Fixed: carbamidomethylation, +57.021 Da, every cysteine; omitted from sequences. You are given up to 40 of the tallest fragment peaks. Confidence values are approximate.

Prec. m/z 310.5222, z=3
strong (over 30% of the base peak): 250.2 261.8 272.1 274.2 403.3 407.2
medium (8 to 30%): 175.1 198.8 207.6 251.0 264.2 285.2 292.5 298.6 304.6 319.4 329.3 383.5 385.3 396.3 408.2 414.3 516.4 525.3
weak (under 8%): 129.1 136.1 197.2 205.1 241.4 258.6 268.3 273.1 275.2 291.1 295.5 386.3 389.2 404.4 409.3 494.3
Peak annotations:
175.1 → y1
207.6 → b3++
264.2 → b4++
268.3 → b2-NH3
274.2 → y2
285.2 → b2
304.6 → precursor-H2O+++
396.3 → b3-H2O
403.3 → y3
404.4 → y3 isotope
414.3 → b3
516.4 → y4
Ranking:
#1 RKEIEVR [firm]
Intensity explained: 32%
Backbone bonds with an ion: 5 of 6
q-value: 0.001
Neutral mass: 928.545 Da

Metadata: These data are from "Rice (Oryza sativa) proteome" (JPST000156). The sample was taken from Oryza sativa. Sample details: material: undifferentiated cultured cells; extract: tryptic digest. Peptides were produced with trypsin as the protease. Instrument used: LTQ Orbitrap. Fragments were measured at unit resolution, so match them within 0.5 m/z.